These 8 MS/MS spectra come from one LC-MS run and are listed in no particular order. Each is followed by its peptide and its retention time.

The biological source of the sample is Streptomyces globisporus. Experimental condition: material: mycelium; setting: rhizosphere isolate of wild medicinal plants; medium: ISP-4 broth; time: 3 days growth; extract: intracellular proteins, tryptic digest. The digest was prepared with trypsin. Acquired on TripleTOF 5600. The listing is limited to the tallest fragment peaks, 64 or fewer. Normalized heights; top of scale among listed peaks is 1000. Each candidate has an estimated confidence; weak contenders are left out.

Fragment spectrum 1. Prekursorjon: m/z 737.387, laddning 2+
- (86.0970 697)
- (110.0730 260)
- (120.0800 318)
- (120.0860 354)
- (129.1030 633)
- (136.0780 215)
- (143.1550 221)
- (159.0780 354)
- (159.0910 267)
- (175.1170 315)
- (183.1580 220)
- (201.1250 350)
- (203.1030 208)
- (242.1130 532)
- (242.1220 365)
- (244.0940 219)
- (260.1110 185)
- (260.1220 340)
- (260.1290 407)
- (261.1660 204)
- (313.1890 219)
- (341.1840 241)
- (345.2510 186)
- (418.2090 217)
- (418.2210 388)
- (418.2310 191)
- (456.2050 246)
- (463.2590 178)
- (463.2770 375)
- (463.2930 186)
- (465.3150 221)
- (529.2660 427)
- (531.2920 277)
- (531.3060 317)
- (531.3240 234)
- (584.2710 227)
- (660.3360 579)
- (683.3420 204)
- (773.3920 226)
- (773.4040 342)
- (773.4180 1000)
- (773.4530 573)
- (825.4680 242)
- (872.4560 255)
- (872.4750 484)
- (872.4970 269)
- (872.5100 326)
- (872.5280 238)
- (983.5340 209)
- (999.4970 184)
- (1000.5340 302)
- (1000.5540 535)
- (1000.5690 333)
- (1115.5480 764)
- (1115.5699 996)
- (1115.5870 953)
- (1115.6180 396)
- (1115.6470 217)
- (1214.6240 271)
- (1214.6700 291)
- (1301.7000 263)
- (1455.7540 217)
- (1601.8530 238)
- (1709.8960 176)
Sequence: TGTVDQVLELWGR
Confidence in the match: very high
Marked peaks: 773.4180 y6, 1115.5870 y9, 86.0970 imm(L/I), 660.3360 y5, 1000.5540 y8, 242.1130 b3-H2O, 418.2210 y3, 159.0780 b2, 260.1220 b3, 531.3060 y4, 175.1170 y1, 1214.6700 y10, 872.4970 y7, 159.0910 imm(W), 456.2050 b5-H2O, 341.1840 b4-H2O, 584.2710 b6-H2O, 983.5340 y8-NH3, 683.3420 b7-H2O
Elution time: 40.1 minutes

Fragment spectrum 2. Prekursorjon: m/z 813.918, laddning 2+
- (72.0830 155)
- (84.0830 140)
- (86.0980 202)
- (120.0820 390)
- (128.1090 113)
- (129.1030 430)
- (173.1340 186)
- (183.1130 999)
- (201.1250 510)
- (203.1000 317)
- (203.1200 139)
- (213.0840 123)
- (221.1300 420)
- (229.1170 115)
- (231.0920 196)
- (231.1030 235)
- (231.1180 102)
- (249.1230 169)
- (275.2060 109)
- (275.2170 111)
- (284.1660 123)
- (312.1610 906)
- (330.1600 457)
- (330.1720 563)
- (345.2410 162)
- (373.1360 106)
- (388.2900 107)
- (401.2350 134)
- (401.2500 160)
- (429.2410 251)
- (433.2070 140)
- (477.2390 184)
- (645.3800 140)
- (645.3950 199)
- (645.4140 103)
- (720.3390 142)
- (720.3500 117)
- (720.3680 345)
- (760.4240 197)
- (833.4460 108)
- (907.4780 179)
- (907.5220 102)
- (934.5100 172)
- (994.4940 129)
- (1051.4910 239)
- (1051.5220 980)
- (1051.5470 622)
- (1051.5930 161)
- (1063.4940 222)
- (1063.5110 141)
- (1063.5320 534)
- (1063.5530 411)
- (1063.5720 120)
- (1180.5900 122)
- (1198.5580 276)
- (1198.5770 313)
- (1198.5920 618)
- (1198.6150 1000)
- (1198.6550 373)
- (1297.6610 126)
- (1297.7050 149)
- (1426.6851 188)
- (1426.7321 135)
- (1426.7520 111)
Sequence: VTEVFGSFDAADLKK
Confidence in the match: very high
Marked peaks: 1198.6150 y11, 183.1130 b2-H2O, 312.1610 b3-H2O, 1051.5470 y10, 201.1250 b2, 330.1600 b3, 129.1030 y1-H2O, 120.0820 imm(F), 429.2410 b4, 86.0980 imm(L/I), 645.3950 y6, 760.4240 y7, 477.2390 int. TEVF, 907.4780 y8, 72.0830 imm(V), 433.2070 int. EVFG, 1426.7321 y13, 1297.6610 y12, 1180.5900 y11-H2O, 720.3500 b7, 275.2060 y2, 388.2900 y3, 373.1360 int. DAAD
Elution time: 29.2 minutes

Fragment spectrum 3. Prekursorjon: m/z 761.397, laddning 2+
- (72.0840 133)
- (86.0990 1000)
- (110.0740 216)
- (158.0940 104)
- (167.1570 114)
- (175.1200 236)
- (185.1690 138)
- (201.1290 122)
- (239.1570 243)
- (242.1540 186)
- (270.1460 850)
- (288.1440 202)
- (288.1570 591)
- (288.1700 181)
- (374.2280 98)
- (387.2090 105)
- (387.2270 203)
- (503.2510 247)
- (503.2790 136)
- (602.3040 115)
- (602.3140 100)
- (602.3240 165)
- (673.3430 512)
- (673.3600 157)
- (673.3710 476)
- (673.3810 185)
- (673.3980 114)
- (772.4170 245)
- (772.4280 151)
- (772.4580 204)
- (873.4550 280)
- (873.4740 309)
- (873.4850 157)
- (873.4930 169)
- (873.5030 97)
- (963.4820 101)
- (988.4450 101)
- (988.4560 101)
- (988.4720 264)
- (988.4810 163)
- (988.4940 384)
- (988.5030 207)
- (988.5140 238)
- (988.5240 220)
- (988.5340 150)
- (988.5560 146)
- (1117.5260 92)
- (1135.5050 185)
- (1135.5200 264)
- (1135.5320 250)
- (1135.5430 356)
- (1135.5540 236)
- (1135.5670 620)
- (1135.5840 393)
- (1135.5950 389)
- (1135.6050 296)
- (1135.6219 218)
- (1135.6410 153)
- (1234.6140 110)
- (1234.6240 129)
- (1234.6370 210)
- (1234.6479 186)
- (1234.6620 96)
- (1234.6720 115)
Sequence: SSIVFDTVAVEAQR
Confidence in the match: very high
Marked peaks: 86.0990 imm(L/I), 270.1460 b3-H2O, 1135.5670 y10, 288.1570 b3, 873.4740 y8, 503.2510 y4, 175.1200 y1, 988.5030 y9, 387.2270 b4, 1234.6479 y11, 602.3240 y5, 673.3600 y6, 772.4280 y7, 158.0940 y1-NH3
Elution time: 30.9 minutes

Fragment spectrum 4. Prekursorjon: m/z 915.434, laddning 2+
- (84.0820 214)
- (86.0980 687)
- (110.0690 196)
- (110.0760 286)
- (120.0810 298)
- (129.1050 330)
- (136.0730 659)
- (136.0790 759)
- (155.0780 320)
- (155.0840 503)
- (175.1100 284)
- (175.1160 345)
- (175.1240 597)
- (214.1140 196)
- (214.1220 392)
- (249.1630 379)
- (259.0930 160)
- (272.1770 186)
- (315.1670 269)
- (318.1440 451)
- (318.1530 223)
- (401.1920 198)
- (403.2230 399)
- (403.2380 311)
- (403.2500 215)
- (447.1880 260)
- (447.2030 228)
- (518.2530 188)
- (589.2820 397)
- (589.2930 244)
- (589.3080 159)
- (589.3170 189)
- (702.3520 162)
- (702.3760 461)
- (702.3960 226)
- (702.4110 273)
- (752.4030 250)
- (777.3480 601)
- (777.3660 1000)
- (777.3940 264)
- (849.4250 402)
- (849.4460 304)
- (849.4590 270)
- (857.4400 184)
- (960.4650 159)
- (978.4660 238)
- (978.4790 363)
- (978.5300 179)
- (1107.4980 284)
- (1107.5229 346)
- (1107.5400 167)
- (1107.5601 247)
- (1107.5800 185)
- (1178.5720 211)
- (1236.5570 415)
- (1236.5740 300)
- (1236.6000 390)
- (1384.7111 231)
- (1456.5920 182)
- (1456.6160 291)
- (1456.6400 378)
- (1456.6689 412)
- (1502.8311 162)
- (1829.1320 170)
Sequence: YLPGYEEEFLADLDR
Confidence in the match: very high
Marked peaks: 777.3660 y13 2+, 86.0980 imm(L/I), 136.0730 imm(Y), 702.3760 y6, 318.1440 int. PGY, 1456.6689 y12, 403.2230 y3, 249.1630 a2, 978.4790 y8, 175.1160 y1, 849.4460 y7, 1236.5740 y10, 120.0810 imm(F), 447.1880 int. PGYE, 589.2930 y5, 518.2530 y4, 1107.5400 y9, 960.4650 y8-H2O
Elution time: 41.1 minutes

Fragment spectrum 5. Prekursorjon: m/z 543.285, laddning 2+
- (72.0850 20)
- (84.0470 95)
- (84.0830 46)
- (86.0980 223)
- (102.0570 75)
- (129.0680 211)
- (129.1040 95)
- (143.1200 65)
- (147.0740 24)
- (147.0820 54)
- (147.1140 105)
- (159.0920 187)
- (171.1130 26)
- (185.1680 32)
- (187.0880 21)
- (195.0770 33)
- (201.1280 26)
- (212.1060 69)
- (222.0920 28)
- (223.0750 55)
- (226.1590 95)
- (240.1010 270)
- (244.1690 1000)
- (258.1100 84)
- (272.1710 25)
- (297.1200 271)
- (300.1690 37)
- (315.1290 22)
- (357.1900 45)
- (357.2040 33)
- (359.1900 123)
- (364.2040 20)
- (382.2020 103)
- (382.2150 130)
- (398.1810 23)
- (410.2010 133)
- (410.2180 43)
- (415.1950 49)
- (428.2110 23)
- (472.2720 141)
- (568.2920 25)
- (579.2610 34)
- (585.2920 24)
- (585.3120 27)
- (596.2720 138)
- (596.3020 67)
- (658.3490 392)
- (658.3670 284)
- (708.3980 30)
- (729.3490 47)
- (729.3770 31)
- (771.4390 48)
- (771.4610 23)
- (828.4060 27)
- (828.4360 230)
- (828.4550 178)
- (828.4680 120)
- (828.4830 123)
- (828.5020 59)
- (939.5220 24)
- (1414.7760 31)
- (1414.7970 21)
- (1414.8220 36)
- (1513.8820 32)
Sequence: EQGLWLDPK
Confidence in the match: very high
Marked peaks: 244.1690 y2, 658.3490 y5, 297.1200 b3-H2O, 240.1010 b2-H2O, 86.0980 imm(L/I), 159.0920 imm(W), 828.4550 y7, 472.2720 y4, 596.2720 b5-H2O, 410.2010 b4-H2O, 359.1900 y3, 147.1140 y1, 258.1100 b2, 415.1950 int. WLD, 771.4390 y6, 357.1900 int. GLW, 300.1690 int. LW, 171.1130 int. GL, 428.2110 b4, 315.1290 b3
Elution time: 26.9 minutes

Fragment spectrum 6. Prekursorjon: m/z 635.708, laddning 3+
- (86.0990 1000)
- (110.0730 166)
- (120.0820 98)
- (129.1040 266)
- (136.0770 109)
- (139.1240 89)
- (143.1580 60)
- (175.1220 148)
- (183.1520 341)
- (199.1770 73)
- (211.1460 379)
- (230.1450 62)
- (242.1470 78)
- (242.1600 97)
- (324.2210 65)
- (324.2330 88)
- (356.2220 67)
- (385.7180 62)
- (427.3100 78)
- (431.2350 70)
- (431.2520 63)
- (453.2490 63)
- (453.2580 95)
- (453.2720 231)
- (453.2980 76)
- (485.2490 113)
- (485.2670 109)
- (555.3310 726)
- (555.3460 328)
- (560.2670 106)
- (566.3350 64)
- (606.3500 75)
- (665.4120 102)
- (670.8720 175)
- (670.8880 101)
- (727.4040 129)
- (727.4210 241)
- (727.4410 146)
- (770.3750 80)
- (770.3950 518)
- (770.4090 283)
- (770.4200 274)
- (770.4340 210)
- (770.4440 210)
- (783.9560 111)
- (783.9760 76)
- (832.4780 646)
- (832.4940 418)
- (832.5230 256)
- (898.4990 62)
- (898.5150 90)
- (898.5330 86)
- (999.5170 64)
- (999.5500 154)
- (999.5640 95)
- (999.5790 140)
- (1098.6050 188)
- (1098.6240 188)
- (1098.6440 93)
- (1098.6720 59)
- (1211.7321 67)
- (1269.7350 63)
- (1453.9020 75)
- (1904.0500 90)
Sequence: AGIPLIEIVTKPIEGAGAR
Confidence in the match: very high
Marked peaks: 86.0990 imm(L/I), 555.3310 y16 3+, 832.4940 y16 2+, 770.4200 y8, 727.4210 y14 2+, 453.2720 int. PLIE, 1098.6240 y11, 175.1220 y1, 783.9560 y15 2+, 670.8880 y13 2+, 999.5640 y10, 898.5150 y9, 242.1470 b3, 606.3500 y12 2+, 431.2350 y5, 356.2220 int. LIE, 1211.7321 y12, 385.7180 y8 2+
Elution time: 41.7 minutes

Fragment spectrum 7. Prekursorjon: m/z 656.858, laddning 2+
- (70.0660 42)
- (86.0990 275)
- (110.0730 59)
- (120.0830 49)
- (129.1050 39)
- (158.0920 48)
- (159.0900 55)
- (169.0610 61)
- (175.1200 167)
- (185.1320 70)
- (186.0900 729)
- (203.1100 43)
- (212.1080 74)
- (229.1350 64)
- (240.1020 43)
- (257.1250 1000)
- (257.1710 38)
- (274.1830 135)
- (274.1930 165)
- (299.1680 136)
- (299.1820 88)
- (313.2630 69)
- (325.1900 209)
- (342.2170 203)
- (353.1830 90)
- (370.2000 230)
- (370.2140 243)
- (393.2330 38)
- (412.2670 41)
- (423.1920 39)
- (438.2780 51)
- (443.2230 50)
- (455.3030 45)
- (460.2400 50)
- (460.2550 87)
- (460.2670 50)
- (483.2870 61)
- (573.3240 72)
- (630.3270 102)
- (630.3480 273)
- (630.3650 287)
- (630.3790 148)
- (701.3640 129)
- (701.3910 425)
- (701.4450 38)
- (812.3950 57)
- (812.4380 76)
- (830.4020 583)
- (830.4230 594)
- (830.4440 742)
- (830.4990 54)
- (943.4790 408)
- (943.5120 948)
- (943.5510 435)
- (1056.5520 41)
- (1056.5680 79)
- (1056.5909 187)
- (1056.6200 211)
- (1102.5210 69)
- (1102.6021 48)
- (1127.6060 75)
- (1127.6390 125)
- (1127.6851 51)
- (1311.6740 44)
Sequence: ANALIEAGLGEVR
Confidence in the match: very high
Marked peaks: 257.1250 b3, 943.5120 y9, 830.4440 y8, 186.0900 b2, 701.3910 y7, 630.3650 y6, 86.0990 imm(L/I), 370.2140 b4, 342.2170 a4, 1056.5909 y10, 175.1200 y1, 274.1830 y2, 1127.6390 y11, 353.1830 b4-NH3, 460.2550 y4, 812.4380 y8-H2O, 483.2870 b5, 169.0610 b2-NH3, 443.2230 y4-NH3, 158.0920 a2, 240.1020 b3-NH3
Elution time: 30.6 minutes

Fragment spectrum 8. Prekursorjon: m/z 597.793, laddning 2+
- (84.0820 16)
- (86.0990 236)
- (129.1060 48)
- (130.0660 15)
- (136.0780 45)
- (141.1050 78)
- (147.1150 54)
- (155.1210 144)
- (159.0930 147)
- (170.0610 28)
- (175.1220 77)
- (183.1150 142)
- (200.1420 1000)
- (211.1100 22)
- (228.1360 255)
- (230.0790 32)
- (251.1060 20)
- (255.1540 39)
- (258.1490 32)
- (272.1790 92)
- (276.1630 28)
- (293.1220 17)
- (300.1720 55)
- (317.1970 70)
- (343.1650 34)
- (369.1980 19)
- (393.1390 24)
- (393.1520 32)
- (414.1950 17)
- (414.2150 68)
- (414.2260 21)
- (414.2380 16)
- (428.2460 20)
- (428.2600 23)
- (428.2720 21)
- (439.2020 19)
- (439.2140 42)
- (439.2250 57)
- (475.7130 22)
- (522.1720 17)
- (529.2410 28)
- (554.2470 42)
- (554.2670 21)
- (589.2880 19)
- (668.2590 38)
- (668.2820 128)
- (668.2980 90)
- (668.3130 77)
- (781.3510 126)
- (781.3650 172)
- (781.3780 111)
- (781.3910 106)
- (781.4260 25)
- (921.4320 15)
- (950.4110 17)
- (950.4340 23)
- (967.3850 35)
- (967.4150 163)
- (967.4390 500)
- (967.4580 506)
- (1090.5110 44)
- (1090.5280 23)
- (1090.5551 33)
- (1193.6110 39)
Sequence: NIWINDYEK
Confidence in the match: very high
Marked peaks: 200.1420 a2, 967.4580 y7, 228.1360 b2, 86.0990 imm(L/I), 159.0930 imm(W), 668.2820 y5, 781.3780 y6, 272.1790 int. IW-CO, 414.2150 b3, 300.1720 int. IW, 147.1150 y1, 136.0780 imm(Y), 439.2140 y3, 554.2470 y4, 343.1650 int. IND, 230.0790 int. ND, 258.1490 y2-H2O, 529.2410 int. WIND, 950.4340 y7-NH3, 211.1100 b2-NH3, 475.7130 y7-NH3 2+, 589.2880 precursor-NH3 2+, 84.0820 imm(K-NH3)
Elution time: 26.1 minutes